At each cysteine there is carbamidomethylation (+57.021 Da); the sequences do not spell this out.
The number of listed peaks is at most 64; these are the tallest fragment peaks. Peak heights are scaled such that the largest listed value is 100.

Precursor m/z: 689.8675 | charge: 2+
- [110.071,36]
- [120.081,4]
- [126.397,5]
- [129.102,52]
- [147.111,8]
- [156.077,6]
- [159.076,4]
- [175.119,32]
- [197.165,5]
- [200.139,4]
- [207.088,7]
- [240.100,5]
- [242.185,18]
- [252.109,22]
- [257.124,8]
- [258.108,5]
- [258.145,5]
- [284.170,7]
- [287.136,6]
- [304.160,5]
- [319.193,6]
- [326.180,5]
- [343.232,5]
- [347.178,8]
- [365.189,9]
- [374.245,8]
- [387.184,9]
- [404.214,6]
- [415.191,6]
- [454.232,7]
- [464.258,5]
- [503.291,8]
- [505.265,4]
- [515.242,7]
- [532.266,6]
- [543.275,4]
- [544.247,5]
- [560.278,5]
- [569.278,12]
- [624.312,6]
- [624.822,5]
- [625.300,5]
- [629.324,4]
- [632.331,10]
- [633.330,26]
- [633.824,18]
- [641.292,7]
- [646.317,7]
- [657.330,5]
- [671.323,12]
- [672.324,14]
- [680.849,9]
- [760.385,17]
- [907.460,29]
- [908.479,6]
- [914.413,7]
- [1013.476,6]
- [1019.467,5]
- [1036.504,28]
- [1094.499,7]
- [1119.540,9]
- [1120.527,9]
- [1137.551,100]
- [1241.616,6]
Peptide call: LKTEFQEEAKR (99%)
Modifications: none; Calculated mass: 1377.7252 Da; Precursor error: -3.5 ppm; Share of listed intensity explained: 48%; Organism: Bos taurus; Measured neutral mass: 1377.720 Da
Annotation: 120.08: imm(F); 175.12: y1; 200.14: int(AK); 242.19: b2; 258.11: int(QE); 343.23: b3; 374.25: y3; 454.23: y7 2+; 503.29: y4; 560.28: y9-H2O 2+; 569.28: y9 2+; 624.31: y10-H2O 2+; 632.33: y5; 633.33: y10 2+; 760.39: y6; 907.46: y7; 1019.47: y8-NH3; 1036.50: y8; 1119.54: y9-H2O; 1120.53: y9-NH3; 1137.55: y9

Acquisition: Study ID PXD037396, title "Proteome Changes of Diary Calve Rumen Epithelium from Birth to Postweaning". The analysed material came from Bos taurus. Sample details: strain: Holstein; material: rumen epithelium. Protein cleavage by trypsin. Precursors were fragmented using HCD; instrument: Q Exactive HF.